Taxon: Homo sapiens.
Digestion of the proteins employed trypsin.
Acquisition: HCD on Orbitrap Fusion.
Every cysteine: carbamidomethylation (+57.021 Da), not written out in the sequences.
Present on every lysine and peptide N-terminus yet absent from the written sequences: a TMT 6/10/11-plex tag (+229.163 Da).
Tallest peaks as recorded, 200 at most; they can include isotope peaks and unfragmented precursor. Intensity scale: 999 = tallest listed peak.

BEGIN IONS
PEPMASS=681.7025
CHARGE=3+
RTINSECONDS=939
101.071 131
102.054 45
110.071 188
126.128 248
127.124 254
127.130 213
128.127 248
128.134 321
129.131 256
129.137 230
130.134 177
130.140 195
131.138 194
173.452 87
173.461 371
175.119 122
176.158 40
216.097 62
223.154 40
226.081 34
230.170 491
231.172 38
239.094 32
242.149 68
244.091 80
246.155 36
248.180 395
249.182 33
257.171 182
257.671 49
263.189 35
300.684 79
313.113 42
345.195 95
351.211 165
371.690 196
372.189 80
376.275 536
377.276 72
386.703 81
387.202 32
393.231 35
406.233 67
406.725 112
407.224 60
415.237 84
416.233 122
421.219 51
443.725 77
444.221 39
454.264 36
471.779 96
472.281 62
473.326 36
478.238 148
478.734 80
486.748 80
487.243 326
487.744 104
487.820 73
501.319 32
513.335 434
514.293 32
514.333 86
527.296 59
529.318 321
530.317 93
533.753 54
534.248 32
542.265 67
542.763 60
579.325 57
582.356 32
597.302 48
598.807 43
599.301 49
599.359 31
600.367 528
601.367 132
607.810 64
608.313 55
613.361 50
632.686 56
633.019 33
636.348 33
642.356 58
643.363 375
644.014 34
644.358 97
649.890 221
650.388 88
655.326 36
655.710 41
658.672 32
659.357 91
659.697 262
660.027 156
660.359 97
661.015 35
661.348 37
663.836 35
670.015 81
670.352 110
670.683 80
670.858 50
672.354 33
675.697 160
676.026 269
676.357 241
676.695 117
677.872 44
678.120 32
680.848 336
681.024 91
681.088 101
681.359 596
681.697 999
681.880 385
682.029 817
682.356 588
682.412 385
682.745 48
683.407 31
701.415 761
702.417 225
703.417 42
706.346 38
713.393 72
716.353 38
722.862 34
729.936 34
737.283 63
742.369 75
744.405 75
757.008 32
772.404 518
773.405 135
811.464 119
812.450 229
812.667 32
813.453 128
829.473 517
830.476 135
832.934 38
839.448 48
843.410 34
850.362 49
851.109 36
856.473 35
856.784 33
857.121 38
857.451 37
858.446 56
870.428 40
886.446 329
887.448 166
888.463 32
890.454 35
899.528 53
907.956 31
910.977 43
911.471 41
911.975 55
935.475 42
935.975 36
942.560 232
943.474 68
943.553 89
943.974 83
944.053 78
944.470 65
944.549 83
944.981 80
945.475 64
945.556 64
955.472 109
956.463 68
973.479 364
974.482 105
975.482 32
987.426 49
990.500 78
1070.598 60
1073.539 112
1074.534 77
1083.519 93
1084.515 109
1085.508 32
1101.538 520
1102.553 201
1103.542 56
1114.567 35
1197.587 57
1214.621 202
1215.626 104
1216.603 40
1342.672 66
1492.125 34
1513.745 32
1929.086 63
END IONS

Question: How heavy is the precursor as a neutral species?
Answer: Multiplying (m/z − 1.00728) by 3 gives a neutral mass of 2042.086 Da.

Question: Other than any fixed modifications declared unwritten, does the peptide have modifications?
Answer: None.

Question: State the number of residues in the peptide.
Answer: 14 amino acid residues.

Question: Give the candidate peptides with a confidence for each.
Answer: DALNENSQLQTSHK [99%]

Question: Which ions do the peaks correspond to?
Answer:
  376.28 y1
  513.34 y2
  257.17 y2²⁺
  600.37 y3
  300.68 y3²⁺
  701.42 y4
  351.21 y4²⁺
  829.47 y5
  415.24 y5²⁺
  942.56 y6
  471.78 y6²⁺
  579.33 y8²⁺
  636.35 y9²⁺
  345.20 b1
  416.23 b2
  529.32 b3
  643.36 b4
  772.40 b5
  886.45 b6
  973.48 b7
  1101.54 b8
  1214.62 b9
  1342.67 b10
  582.36 y3-H2O
  683.41 y4-H2O
  811.46 y5-H2O
  812.45 y5-NH3
  406.23 y5-H2O²⁺
  406.73 y5-NH3²⁺
  527.30 y7-NH3²⁺
  955.47 b7-H2O
  1083.52 b8-H2O
  1084.52 b8-NH3
  1197.59 b9-NH3
  1513.75 b12-NH3
  501.32 a3
  744.41 a5
  858.45 a6
  1073.54 a8
  675.70 parent-H2O³⁺
  676.03 parent-NH3³⁺
  681.70 parent³⁺
  216.10 int SQ
  226.08 int NE-H2O
  242.15 int QL
  244.09 int NE
  101.07 Q immonium
  102.05 E immonium
  110.07 H immonium
  230.17 intact tag
  126.13 tag reporter
  127.12 tag reporter
  127.13 tag reporter
  128.13 tag reporter
  128.13 tag reporter
  129.13 tag reporter
  129.14 tag reporter
  130.13 tag reporter
  130.14 tag reporter
  131.14 tag reporter
  231.17 intact tag isotope
  257.67 y2²⁺ isotope
  377.28 y1 isotope
  407.22 y5-NH3²⁺ isotope
  472.28 y6²⁺ isotope
  514.33 y2 isotope
  530.32 b3 isotope
  601.37 y3 isotope
  676.36 parent-NH3³⁺ isotope
  676.70 parent-NH3³⁺ 2nd isotope
  682.03 parent³⁺ isotope
  702.42 y4 isotope
  703.42 y4 2nd isotope
  773.41 b5 isotope
  813.45 y5-NH3 isotope
  830.48 y5 isotope
  887.45 b6 isotope
  974.48 b7 isotope
  975.48 b7 2nd isotope
  1074.53 a8 isotope
  1215.63 b9 isotope

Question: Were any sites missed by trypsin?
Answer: No missed cleavages.

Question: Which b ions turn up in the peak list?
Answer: b1, b2, b3, b4, b5, b6, b7, b8, b9 and b10.

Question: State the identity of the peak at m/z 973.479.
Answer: m/z 973.479 corresponds to b7, i.e. the first 7 residues (DALNENS), charge 1+.

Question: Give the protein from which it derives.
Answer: cTAGE family member 15 (CTAGE15, A4D2H0), residues 211 to 224 (not unique: other genes encoding it, 4).